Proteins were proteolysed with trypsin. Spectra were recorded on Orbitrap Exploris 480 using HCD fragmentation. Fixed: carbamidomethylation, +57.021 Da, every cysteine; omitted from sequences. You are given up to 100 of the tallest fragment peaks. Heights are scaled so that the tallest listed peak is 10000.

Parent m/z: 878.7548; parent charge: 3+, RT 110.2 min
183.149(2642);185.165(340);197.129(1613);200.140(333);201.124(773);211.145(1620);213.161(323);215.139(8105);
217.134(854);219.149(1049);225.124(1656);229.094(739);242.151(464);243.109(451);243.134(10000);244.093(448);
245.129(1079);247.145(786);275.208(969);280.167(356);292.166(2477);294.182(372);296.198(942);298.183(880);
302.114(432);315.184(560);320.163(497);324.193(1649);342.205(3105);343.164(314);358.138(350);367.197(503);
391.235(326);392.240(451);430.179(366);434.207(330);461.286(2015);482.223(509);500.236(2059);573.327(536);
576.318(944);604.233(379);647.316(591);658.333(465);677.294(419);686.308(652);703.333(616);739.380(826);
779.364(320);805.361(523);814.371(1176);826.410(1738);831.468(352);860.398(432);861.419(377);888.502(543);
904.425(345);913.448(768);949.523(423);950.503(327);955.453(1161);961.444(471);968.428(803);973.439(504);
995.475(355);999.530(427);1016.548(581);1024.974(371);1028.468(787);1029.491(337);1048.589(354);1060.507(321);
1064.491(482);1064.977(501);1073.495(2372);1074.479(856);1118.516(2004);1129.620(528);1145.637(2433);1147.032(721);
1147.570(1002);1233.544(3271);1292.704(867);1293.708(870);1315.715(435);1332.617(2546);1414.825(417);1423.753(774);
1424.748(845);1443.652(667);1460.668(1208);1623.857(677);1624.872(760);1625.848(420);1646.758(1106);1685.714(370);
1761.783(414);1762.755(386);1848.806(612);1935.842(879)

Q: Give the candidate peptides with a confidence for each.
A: ELVFPLSSDWQVDYESYDWKK - 99%

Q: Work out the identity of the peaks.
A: int(PL-CO) at 183.15, int(LV-CO) at 185.17, int(LS) at 201.12, int(PL) at 211.15, int(LV) at 213.16, a2 at 215.14, int(FP-CO) at 217.13, int(VF-CO) at 219.15, b2-H2O at 225.12, b2 at 243.13, int(FP) at 245.13, int(VF) at 247.15, y2 at 275.21, int(DW) at 302.11, int(WK) at 315.18, b3-H2O at 324.19, b3 at 342.21, int(QVD) at 343.16, y3 at 461.29, int(PLSSD) at 500.24, y4 at 576.32, y5 at 739.38, y6 at 826.41, y7 at 955.45, y15^2 at 968.43, y16^2 at 1024.97, y17-H2O^2 at 1064.49, y17-NH3^2 at 1064.98, y17^2 at 1073.50, y8 at 1118.52, y18^2 at 1147.03, y9 at 1233.54, y10 at 1332.62, y11-NH3 at 1443.65, y11 at 1460.67, y12 at 1646.76, y13 at 1761.78, y14 at 1848.81, y15 at 1935.84

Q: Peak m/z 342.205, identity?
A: m/z 342.205 is labelled b3, which refers to the first 3 residues (ELV), charge 1+.

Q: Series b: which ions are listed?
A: b2 and b3.